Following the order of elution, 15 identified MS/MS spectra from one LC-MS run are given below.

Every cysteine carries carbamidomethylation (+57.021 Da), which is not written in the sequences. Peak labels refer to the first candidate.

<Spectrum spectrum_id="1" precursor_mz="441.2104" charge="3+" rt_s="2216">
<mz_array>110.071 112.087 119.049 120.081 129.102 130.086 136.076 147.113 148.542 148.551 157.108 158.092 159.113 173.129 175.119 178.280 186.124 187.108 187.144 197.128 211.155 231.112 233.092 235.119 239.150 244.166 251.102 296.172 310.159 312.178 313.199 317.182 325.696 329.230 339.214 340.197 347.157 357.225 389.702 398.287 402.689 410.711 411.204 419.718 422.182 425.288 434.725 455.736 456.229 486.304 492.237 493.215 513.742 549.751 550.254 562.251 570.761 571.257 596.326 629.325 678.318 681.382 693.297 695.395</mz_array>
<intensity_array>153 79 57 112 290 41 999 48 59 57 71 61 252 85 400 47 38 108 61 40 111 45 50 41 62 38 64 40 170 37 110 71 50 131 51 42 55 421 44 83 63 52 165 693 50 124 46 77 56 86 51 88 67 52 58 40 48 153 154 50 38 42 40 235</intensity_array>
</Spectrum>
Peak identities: 175.119 y(1) +R | 422.182 y(3) +CS | 493.215 y(4) +A | 693.297 y(6) +EA | 347.157 y(6)^2+ | 629.325 b(5) | 157.108 y(1)-18 | 158.092 y(1)-17 | 112.087 Imm-R-17
Putative IDs:
1) ERTIEEAACSR 90%
Calculated monoisotopic mass: 1320.6092 Da
Cleavages seen: 4 of 10
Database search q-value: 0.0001

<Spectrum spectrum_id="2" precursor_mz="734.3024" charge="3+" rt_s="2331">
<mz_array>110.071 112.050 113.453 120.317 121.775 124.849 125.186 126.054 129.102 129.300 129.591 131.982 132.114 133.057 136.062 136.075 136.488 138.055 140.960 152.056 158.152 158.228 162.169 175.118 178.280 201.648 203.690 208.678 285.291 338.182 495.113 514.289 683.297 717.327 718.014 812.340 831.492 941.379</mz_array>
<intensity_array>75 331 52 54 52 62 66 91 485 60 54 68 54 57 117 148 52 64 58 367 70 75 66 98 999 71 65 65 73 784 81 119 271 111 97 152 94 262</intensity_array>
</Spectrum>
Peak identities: 175.118 y(1) +R | 338.182 y(2) +Y | 683.297 y(5) +TED | 812.340 y(6) +E | 941.379 y(7) +E | 110.071 Imm-H | 136.075 Imm-Y
Putative IDs:
1) QKFHDSEGDDTEETEDYR 90%
Calculated monoisotopic mass: 2199.8829 Da
Cleavages seen: 5 of 17
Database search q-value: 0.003

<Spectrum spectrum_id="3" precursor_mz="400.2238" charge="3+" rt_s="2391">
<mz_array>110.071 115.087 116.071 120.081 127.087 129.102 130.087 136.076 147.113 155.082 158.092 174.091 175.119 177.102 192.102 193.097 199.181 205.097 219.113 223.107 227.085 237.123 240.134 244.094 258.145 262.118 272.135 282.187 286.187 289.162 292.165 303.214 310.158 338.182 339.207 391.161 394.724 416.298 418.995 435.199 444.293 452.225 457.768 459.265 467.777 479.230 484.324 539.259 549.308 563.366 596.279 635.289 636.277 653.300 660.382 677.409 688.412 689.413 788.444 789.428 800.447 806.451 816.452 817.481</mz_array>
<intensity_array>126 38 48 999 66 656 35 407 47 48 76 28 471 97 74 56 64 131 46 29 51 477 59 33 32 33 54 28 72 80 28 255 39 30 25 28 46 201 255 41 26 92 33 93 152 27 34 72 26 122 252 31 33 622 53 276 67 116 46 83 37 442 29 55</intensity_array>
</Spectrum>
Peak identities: 175.119 y(1) +R | 303.214 y(2) +K | 416.298 y(3) +L | 563.366 y(4) +F | 282.187 y(4)^2+ | 677.409 y(5) +N | 339.207 y(5)^2+ | 806.451 y(6) +E | 467.777 y(7)^2+ +K | 549.308 y(8)^2+ +Y | 158.092 y(1)-17 | 286.187 y(2)-17 | 660.382 y(5)-17 | 788.444 y(6)-18 | 789.428 y(6)-17 | 394.724 y(6)-18^2+ | 459.265 y(7)-17^2+ | 237.123 a(2) | 240.134 internal-KE-18 | 244.094 internal-EN | 258.145 internal-KE | 262.118 internal-NF | 292.165 internal-YK | 391.161 internal-ENF | 120.081 Imm-F | 136.076 Imm-Y
Putative IDs:
1) TYKENFLKR 99%
Calculated monoisotopic mass: 1197.6506 Da
Cleavages seen: 8 of 8
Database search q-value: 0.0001

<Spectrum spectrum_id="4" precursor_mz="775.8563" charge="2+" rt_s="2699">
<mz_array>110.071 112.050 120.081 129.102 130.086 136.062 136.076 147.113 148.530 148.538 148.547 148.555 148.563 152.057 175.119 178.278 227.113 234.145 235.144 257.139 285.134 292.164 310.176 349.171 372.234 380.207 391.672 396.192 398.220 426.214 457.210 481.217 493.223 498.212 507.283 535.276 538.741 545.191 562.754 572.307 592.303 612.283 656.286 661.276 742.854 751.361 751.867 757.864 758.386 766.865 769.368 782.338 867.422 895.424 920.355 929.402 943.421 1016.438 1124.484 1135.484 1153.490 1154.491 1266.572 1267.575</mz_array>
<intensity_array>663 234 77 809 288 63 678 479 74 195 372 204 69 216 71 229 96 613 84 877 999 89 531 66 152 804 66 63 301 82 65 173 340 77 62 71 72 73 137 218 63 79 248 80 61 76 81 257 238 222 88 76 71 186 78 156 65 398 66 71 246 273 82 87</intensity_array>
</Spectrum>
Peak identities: 147.113 y(1) +K | 234.145 y(2) +S | 349.171 y(3) +D | 493.223 y(5) +GS | 656.286 y(6) +Y | 769.368 y(7) +L | 929.402 y(8) +C | 1016.438 y(9) +S | 1153.490 y(10) +H | 1266.572 y(11) +I | 285.134 b(2) +HF | 398.220 b(3) +I | 535.276 b(4) +H | 782.338 b(6) +SC | 391.672 b(6)^2+ | 895.424 b(7) +L | 129.102 y(1)-18 | 130.086 y(1)-17 | 751.361 y(7)-18 | 1135.484 y(10)-18 | 380.207 b(3)-18 | 257.139 a(2) | 507.283 a(4) | 867.422 a(7) | 498.212 internal-IHSC | 110.071 Imm-H | 120.081 Imm-F | 136.076 Imm-Y | 1154.491 y(10) isotope | 1267.575 y(11) isotope
Putative IDs:
1) HFIHSCLYGSDSK 99%
Calculated monoisotopic mass: 1549.6984 Da
Cleavages seen: 10 of 12
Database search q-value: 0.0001

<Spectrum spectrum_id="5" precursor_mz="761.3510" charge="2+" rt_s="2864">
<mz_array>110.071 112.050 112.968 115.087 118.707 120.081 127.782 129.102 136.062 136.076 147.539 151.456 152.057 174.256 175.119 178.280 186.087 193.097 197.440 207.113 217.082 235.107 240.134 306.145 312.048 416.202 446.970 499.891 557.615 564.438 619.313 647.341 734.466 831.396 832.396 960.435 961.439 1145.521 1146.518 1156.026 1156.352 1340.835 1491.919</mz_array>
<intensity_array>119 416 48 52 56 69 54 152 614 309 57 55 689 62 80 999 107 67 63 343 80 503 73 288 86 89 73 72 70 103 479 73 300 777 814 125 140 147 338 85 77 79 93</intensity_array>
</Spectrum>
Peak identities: 175.119 y(1) +R | 619.313 y(7) | 831.396 y(9) +PD | 416.202 y(9)^2+ | 960.435 y(10) +E | 1145.521 y(12) +GQ | 235.107 b(2) +SF | 306.145 b(3) +A | 207.113 a(2) | 120.081 Imm-F | 832.396 y(9) isotope | 961.439 y(10) isotope
Putative IDs:
1) SFAAGQEPDASAASGR 90%
Calculated monoisotopic mass: 1520.6855 Da
Cleavages seen: 7 of 15
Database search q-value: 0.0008

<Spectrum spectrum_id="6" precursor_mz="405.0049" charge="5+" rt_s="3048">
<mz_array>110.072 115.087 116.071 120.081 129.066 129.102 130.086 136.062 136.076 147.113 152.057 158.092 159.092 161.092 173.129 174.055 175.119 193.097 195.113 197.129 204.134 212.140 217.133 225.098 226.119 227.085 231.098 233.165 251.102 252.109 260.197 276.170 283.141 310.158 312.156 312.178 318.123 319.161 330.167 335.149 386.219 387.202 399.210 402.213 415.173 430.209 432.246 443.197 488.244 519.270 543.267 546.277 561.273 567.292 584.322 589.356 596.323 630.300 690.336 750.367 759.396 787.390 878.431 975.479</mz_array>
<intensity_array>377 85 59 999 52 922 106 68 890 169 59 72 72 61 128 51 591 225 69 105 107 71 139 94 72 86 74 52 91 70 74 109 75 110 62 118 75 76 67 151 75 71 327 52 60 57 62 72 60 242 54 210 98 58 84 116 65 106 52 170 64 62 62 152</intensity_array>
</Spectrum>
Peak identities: 175.119 y(1) +R | 312.178 y(2) +H | 399.210 y(3) +S | 546.277 y(4) +F | 750.367 y(6) +GF | 878.431 y(7) +Q | 975.479 y(8) +P | 488.244 y(8)^2+ | 158.092 y(1)-17 | 225.098 internal-SH | 226.119 internal-PQ | 252.109 internal-NH | 276.170 internal-FK | 283.141 internal-PQG | 415.173 internal-YNH | 430.209 internal-PQGF | 543.267 internal-KYNH | 787.390 internal-PFKYNH | 110.072 Imm-H | 120.081 Imm-F | 136.076 Imm-Y
Putative IDs:
1) MKPFKYNHPQGFFSHR 90%
Calculated monoisotopic mass: 2019.9890 Da
Cleavages seen: 7 of 15
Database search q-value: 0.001

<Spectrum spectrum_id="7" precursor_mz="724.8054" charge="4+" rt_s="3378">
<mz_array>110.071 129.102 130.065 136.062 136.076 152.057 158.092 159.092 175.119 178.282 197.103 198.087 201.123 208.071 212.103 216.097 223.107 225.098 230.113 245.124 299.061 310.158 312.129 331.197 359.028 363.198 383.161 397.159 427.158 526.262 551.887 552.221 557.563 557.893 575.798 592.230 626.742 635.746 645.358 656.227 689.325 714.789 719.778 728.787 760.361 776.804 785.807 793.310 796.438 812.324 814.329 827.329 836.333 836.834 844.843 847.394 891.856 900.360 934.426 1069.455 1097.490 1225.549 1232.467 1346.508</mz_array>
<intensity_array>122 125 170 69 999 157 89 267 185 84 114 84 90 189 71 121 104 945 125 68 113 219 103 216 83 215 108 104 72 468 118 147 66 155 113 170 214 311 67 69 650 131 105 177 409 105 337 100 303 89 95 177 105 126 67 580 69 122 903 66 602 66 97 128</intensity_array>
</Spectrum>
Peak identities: 175.119 y(1) +R | 363.198 y(3) +TS | 526.262 y(4) +Y | 689.325 y(5) +Y | 760.361 y(6) +A | 847.394 y(7) +S | 934.426 y(8) +S | 1097.490 y(9) +Y | 1225.549 y(10) +Q | 225.098 b(2) +SH | 312.129 b(3) +S | 427.158 b(4) +D | 656.227 b(6) +ND | 812.324 b(7) +R | 592.230 b(10)^2+ +PNC | 635.746 b(11)^2+ +S | 728.787 b(12)^2+ +W | 785.807 b(13)^2+ +N | 836.333 b(14)^2+ +T | 557.893 b(14)^3+ | 900.360 b(15)^2+ +Q | 158.092 y(1)-17 | 245.124 y(2)-17 | 626.742 b(11)-18^2+ | 719.778 b(12)-18^2+ | 776.804 b(13)-18^2+ | 827.329 b(14)-18^2+ | 891.856 b(15)-17^2+ | 197.103 a(2) | 198.087 internal-NT-18 | 212.103 internal-PN | 216.097 internal-NT | 230.113 internal-TQ | 110.071 Imm-H | 136.076 Imm-Y | 159.092 Imm-W | 836.834 b(14)^2+ isotope
Putative IDs:
1) SHSDNDRPNCSWNTQYSSAYYTSR 99%
Calculated monoisotopic mass: 2895.1903 Da
Cleavages seen: 18 of 23
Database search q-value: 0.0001

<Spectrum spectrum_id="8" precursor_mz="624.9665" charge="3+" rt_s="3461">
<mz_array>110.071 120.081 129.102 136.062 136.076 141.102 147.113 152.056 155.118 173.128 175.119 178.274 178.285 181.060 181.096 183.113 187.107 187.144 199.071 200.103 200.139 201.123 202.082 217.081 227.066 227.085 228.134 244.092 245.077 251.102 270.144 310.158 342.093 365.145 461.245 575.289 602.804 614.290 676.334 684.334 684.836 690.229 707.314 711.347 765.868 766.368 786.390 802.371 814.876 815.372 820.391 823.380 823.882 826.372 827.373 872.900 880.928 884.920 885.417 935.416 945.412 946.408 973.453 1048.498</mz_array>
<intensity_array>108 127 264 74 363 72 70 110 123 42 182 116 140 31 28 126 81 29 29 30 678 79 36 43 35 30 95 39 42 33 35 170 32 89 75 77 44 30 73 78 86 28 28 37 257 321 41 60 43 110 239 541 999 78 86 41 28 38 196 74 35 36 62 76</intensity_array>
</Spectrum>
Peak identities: 175.119 y(1) +R | 461.245 y(4) +AQS | 575.289 y(5) +N | 676.334 y(6) +T | 820.391 y(8) +GS | 935.416 y(9) +D | 1048.498 y(10) +L | 602.804 y(11)^2+ +R | 684.334 y(12)^2+ +Y | 765.868 y(13)^2+ +Y | 823.380 y(14)^2+ +D | 228.134 b(2) +NI | 802.371 y(8)-18 | 200.139 a(2) | 136.076 Imm-Y | 684.836 y(12)^2+ isotope | 766.368 y(13)^2+ isotope | 823.882 y(14)^2+ isotope
Putative IDs:
1) NIDYYRLDGSTNAQSR 99%
Calculated monoisotopic mass: 1871.8762 Da
Cleavages seen: 11 of 15
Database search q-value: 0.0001

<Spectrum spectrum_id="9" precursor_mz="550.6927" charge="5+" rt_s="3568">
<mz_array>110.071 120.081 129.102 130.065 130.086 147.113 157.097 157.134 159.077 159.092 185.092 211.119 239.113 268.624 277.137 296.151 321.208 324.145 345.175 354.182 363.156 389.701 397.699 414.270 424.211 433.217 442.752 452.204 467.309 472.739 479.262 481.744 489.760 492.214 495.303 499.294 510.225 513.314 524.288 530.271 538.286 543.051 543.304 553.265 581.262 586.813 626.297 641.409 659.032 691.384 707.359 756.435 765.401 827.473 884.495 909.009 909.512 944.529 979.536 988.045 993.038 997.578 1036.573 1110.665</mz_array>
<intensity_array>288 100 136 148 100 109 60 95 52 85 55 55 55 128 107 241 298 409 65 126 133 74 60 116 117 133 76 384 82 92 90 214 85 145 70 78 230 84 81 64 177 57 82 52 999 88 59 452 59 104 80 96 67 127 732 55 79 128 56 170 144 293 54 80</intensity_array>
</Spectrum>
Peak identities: 147.113 y(1) +K | 414.270 y(4) +PGL | 641.409 y(6) +AR | 321.208 y(6)^2+ | 756.435 y(7) +D | 827.473 y(8) +A | 884.495 y(9) +G | 442.752 y(9)^2+ | 997.578 y(10) +L | 499.294 y(10)^2+ | 1110.665 y(11) +L | 909.009 y(18)^2+ | 944.529 y(19)^2+ +A | 988.045 y(20)^2+ +S | 659.032 y(20)^3+ | 1036.573 y(21)^2+ +P | 691.384 y(21)^3+ | 324.145 b(2) +HW | 510.225 b(3) +W | 581.262 b(4) +A | 129.102 y(1)-18 | 130.086 y(1)-17 | 979.536 y(20)-17^2+ | 492.214 b(3)-18 | 296.151 a(2) | 553.265 a(4) | 157.097 internal-PS-28 | 159.077 internal-SA | 185.092 internal-PS | 110.071 Imm-H | 159.092 Imm-W | 909.512 y(18)^2+ isotope
Putative IDs:
1) HWWAPPSASARPHSALLGADARPGLK 99%
Calculated monoisotopic mass: 2748.4361 Da
Cleavages seen: 15 of 25
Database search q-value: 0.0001

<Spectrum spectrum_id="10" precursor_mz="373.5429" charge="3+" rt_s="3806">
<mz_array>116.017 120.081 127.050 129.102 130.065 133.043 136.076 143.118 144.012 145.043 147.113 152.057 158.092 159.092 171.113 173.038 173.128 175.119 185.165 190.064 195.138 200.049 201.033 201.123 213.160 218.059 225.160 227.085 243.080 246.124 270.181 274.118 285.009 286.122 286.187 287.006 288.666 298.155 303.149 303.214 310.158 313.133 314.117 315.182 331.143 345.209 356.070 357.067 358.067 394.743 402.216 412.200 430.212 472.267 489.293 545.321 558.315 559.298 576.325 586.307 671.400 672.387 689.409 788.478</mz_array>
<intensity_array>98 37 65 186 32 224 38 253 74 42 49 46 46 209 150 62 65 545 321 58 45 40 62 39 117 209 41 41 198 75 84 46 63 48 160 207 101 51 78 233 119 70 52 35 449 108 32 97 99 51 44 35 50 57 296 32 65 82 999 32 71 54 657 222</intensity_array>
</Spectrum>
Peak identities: 175.119 y(1) +R | 303.214 y(2) +K | 489.293 y(3) +W | 576.325 y(4) +S | 288.666 y(4)^2+ | 689.409 y(5) +L | 345.209 y(5)^2+ | 788.478 y(6) +V | 394.743 y(6)^2+ | 218.059 b(2) +CG | 331.143 b(3) +L | 430.212 b(4) +V | 158.092 y(1)-17 | 286.187 y(2)-17 | 472.267 y(3)-17 | 558.315 y(4)-18 | 559.298 y(4)-17 | 671.400 y(5)-18 | 672.387 y(5)-17 | 200.049 b(2)-18 | 313.133 b(3)-18 | 412.200 b(4)-18 | 133.043 a(1) | 190.064 a(2) | 303.149 a(3) | 402.216 a(4) | 143.118 internal-GL-28 | 171.113 internal-GL | 173.128 internal-LS-28 | 185.165 internal-LV-28 | 201.123 internal-LS | 213.160 internal-LV | 246.124 internal-SW-28 | 270.181 internal-GLV | 274.118 internal-SW | 315.182 internal-WK | 159.092 Imm-W
Putative IDs:
1) CGLVLSWKR 99%
Calculated monoisotopic mass: 1117.6066 Da
Cleavages seen: 7 of 8
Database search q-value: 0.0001

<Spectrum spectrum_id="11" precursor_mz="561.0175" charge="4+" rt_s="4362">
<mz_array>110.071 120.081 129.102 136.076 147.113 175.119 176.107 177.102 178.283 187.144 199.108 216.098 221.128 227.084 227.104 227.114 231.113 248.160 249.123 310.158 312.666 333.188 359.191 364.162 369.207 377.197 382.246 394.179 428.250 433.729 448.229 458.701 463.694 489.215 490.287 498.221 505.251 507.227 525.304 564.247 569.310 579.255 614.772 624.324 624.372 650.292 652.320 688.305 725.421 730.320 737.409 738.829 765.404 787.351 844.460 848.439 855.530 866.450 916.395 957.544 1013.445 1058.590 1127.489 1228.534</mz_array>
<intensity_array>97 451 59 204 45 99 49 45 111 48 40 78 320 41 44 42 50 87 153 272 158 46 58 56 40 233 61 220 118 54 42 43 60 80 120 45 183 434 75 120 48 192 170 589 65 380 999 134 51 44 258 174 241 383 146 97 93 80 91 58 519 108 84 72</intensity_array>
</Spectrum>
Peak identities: 175.119 y(1) +R | 377.197 y(3) +AM | 579.255 y(5) +SD | 650.292 y(6) +A | 787.351 y(7) +H | 394.179 y(7)^2+ | 916.395 y(8) +E | 458.701 y(8)^2+ | 1013.445 y(9) +P | 507.227 y(9)^2+ | 1127.489 y(10) +N | 564.247 y(10)^2+ | 1228.534 y(11) +T | 614.772 y(11)^2+ | 688.305 y(12)^2+ +F | 738.829 y(13)^2+ +T | 448.229 b(4) | 505.251 b(5) +G | 652.320 b(6) +F | 765.404 b(7) +I | 866.450 b(8) +T | 433.729 b(8)^2+ | 498.221 y(9)-18^2+ | 730.320 y(13)-17^2+ | 227.114 b(2)-17 | 848.439 b(8)-18 | 624.324 a(6) | 737.409 a(7) | 199.108 internal-PE-28 | 216.098 internal-TN | 221.128 internal-TF-28 | 227.104 internal-PE | 231.113 internal-TF-18 | 249.123 internal-TF | 364.162 internal-PEH | 110.071 Imm-H | 120.081 Imm-F
Putative IDs:
1) SRGFGFITFTNPEHASDAMR 99%
Calculated monoisotopic mass: 2240.0433 Da
Cleavages seen: 14 of 19
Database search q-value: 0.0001

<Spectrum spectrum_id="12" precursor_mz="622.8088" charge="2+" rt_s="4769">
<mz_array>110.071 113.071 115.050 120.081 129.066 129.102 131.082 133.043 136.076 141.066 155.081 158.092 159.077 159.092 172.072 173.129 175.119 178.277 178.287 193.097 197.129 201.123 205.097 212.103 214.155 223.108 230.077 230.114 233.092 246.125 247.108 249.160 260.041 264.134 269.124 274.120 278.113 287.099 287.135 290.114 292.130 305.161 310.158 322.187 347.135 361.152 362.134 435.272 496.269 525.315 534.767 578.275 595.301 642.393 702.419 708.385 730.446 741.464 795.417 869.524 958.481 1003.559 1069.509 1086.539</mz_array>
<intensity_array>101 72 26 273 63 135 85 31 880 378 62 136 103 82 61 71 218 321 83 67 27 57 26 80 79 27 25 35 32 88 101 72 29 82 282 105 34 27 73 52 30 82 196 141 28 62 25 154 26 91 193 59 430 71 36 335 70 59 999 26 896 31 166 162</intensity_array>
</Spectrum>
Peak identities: 175.119 y(1) +R | 322.187 y(2) +F | 435.272 y(3) +I | 595.301 y(4) +C | 708.385 y(5) +L | 795.417 y(6) +S | 958.481 y(7) +Y | 1086.539 y(8) +Q | 159.077 b(2) +GT | 287.135 b(3) +Q | 158.092 y(1)-17 | 305.161 y(2)-17 | 578.275 y(4)-17 | 1069.509 y(8)-17 | 534.767 y(8)-18^2+ | 141.066 b(2)-18 | 269.124 b(3)-18 | 131.082 a(2) | 173.129 internal-SL-28 | 201.123 internal-SL | 212.103 internal-TQ-18 | 230.114 internal-TQ | 246.125 internal-LC-28 | 264.134 internal-QY-28 | 274.120 internal-LC | 292.130 internal-QY | 361.152 internal-SLC | 120.081 Imm-F | 133.043 Imm-C(cam) | 136.076 Imm-Y
Putative IDs:
1) GTQYSLCIFR 99%
Calculated monoisotopic mass: 1243.6019 Da
Cleavages seen: 8 of 9
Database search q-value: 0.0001

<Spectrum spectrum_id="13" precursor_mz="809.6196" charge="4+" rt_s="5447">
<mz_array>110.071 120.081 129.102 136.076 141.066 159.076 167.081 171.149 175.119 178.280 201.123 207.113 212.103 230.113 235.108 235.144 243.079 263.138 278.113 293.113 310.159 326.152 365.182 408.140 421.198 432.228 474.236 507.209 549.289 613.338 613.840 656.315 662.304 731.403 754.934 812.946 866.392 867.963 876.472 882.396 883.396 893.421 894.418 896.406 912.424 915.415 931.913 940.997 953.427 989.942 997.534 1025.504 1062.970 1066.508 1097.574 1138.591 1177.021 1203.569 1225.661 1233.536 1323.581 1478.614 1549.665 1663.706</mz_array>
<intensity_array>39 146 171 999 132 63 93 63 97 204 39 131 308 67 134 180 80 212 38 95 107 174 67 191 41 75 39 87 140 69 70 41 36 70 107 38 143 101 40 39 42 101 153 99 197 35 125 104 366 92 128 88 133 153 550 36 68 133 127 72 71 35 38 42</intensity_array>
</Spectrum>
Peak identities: 175.119 y(1) +R | 662.304 y(5) | 866.392 y(7) +GF | 953.427 y(8) +S | 1066.508 y(9) +L | 1203.569 y(10) +H | 1478.614 y(12) +CD | 1549.665 y(13) +A | 1663.706 y(14) +N | 896.406 y(15)^2+ +K | 1062.970 y(18)^2+ +FDA | 1177.021 y(20)^2+ +DI | 882.396 y(22)^3+ +YE | 915.415 y(23)^3+ +V | 159.076 b(2) +GT | 230.113 b(3) +A | 141.066 b(2)-18 | 212.103 b(3)-18 | 474.236 b(5)-18 | 201.123 internal-LS | 207.113 internal-AY-28 | 235.108 internal-AY | 235.144 internal-YV-28 | 263.138 internal-YV | 293.113 internal-YE | 408.140 internal-YED | 507.209 internal-VYED | 110.071 Imm-H | 120.081 Imm-F | 136.076 Imm-Y
Putative IDs:
1) GTAYVVYEDIFDAKNACDHLSGFNVCNR 99%
Calculated monoisotopic mass: 3234.4499 Da
Cleavages seen: 16 of 27
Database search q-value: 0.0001

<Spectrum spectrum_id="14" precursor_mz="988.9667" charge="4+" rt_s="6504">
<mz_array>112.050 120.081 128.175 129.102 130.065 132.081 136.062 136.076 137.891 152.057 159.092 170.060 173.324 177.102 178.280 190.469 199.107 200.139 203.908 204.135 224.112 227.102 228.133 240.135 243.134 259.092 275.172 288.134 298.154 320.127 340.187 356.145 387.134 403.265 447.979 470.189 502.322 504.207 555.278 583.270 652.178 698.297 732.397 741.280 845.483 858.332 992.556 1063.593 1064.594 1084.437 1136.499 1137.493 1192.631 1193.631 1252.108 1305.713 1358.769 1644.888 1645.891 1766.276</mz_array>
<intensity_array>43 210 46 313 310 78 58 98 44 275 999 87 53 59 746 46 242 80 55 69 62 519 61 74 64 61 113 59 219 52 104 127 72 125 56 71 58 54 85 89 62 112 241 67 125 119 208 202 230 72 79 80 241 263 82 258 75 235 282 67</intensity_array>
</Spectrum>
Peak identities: 204.135 y(2) +GK | 275.172 y(3) +A | 403.265 y(4) +K | 732.397 y(7) +NSQ | 845.483 y(8) +L | 992.556 y(9) +F | 1063.593 y(10) +A | 1192.631 y(11) +E | 1305.713 y(12) +I | 1644.888 y(15) +PEL | 1136.499 b(10) | 129.102 y(1)-18 | 298.154 b(2)-17 | 340.187 internal-PEL | 356.145 internal-EPE | 387.134 internal-CPE | 470.189 internal-PEEN | 583.270 internal-PEENL | 698.297 internal-PEENLD | 120.081 Imm-F | 159.092 Imm-W | 1064.594 y(10) isotope | 1137.493 b(10) isotope | 1193.631 y(11) isotope | 1645.891 y(15) isotope
Putative IDs:
1) WKGFTDADNTWEPEENLDCPELIEAFLNSQKAGK 90%
Calculated monoisotopic mass: 3951.8261 Da
Cleavages seen: 11 of 33
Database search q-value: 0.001

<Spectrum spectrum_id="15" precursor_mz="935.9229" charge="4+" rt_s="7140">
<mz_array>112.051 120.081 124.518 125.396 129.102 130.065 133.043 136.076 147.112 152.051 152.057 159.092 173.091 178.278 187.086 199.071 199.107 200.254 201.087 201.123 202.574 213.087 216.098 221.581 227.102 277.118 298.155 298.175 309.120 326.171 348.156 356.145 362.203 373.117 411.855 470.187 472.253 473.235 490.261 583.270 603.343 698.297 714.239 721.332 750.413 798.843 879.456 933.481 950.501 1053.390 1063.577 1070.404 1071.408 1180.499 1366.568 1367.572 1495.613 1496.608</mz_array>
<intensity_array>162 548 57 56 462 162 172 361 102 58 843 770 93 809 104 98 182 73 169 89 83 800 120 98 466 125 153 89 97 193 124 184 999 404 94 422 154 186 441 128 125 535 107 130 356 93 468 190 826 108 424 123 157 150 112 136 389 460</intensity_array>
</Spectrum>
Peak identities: 147.112 y(1) +K | 362.203 y(3) +SQ | 490.261 y(4) +Q | 603.343 y(5) +L | 750.413 y(6) +F | 879.456 y(7) +E | 950.501 y(8) +A | 1063.577 y(9) +I | 721.332 b(6) | 1180.499 b(10) | 1366.568 b(11) +W | 1495.613 b(12) +E | 129.102 y(1)-18 | 173.091 y(3)-17^2+ | 472.253 y(4)-18 | 473.235 y(4)-17 | 298.155 b(2)-17 | 199.107 internal-EP-28 | 201.087 internal-AE | 213.087 internal-PD | 216.098 internal-NT | 227.102 internal-EP | 277.118 internal-EF | 326.171 internal-PDL | 348.156 internal-AEF | 356.145 internal-EPE | 373.117 internal-DCP | 470.187 internal-PEEN | 583.270 internal-PEENL | 698.297 internal-PEENLD | 120.081 Imm-F | 133.043 Imm-C(cam) | 159.092 Imm-W | 1367.572 b(11) isotope | 1496.608 b(12) isotope
Putative IDs:
1) WKGFSDEDNTWEPEENLDCPDLIAEFLQSQK 90%
Calculated monoisotopic mass: 3739.6624 Da
Cleavages seen: 12 of 30
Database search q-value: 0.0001

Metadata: Biological source: Mus musculus. Proximity labelling (BioID with BioSITe peptide enrichment) in mouse fibroblasts maps proteins at the nuclear lamina and lamin-associated domains (LADs). Cells expressing BirA-m6A-tracer with DD-Dam-LMNB1 were grown with or without shield-1 ligand, and compared with LAP2β-BioID and BirA-m6A-tracer-only controls. Digestion protease: trypsin. Which instrument and fragmentation? LTQ Orbitrap and HCD.